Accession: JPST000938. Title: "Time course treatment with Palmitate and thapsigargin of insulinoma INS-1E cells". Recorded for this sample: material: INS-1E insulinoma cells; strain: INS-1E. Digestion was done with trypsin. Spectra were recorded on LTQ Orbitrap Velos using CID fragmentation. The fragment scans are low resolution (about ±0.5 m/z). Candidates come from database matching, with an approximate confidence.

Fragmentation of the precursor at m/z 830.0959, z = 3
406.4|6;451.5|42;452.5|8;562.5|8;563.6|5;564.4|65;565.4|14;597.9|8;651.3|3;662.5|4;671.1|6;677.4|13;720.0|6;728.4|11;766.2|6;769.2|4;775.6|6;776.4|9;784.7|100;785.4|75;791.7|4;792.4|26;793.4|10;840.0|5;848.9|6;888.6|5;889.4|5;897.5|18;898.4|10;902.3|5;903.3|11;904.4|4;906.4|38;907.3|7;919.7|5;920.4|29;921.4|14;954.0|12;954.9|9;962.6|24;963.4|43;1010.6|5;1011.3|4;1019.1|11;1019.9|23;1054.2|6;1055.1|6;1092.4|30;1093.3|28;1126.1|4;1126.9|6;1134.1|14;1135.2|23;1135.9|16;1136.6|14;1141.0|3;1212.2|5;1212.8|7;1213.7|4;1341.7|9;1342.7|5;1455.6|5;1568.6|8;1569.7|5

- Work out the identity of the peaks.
  y1 +K[+304.2054] = 451.5, y2 +L = 564.4, y3 +I = 677.4, y4 +D = 792.4, y5 +Q = 920.4, y13^2 = 919.7, b1 +[+304.2054]-T = 406.4, b4 +SAS = 651.3, b5 +D = 766.2, b10 = 1341.7, b11 +N = 1455.6, b11^2 = 728.4, b12 +I = 1568.6, b12^2 = 784.7, b13^2 +Q = 848.9, b14^2 +D = 906.4, b16^2 +IL = 1019.9, b8-H2O^2 = 562.5, b9-H2O^2 = 597.9, b10-H2O^2 = 662.5, b13-H2O^2 = 840.0, b14-H2O^2 = 897.5, b16-H2O^2 = 1010.6, b15-H2O^2 or y14-H2O^2 = 954.0, y14^2 or b15^2 = 963.4, y1 13C = 452.5, y2 13C = 565.4, y4 13C = 793.4, y5 13C = 921.4, b10 13C = 1342.7, b12 13C = 1569.7

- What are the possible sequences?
  [+304.2054]-TSASDC[+57.0215]QSAENIQDILK[+304.2054]
Conf.: very strong

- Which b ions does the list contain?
  b1, b4, b5, b10, b11, b12, b13, b14 and b16.

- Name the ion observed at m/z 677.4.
  m/z 677.4 corresponds to y3, i.e. the last 3 residues (ILK), charge 1+.